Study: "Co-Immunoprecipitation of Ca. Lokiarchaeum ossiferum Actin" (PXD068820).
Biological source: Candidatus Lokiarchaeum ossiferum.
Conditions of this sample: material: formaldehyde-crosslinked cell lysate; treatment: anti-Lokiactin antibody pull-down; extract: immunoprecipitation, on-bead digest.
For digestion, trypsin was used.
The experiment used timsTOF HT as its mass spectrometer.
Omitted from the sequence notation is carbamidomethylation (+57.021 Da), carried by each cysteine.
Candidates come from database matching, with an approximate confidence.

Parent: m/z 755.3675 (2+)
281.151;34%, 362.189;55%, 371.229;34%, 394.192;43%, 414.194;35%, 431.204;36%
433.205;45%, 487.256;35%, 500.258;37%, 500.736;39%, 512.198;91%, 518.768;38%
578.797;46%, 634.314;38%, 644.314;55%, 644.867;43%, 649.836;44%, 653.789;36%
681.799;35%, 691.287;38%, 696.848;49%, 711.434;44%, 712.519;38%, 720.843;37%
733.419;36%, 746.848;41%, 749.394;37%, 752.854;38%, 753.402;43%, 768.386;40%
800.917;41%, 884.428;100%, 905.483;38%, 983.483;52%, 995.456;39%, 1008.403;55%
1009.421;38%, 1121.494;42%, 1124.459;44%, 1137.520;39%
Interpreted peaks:
362.189	b3 +(pyro)-QIH
1008.403	b8
1121.494	b9 +L
371.229	y3-H2O
634.314	y10-H2O^2+
746.848	p-NH3^2+
Top hit: (pyro)-QIHDECLELLEK (confidence 0.90)
Modified residues: cyclisation to pyroglutamate on the N-terminus | Explained intensity: 15% | Cleavages seen: 3 of 11 | Protein: Tetratricopeptide repeat protein (NEF87_004034, A0ABY6HYW2) | Residues: 1789-1800 | Species: Candidatus Lokiarchaeum | Measured neutral mass: 1508.720 Da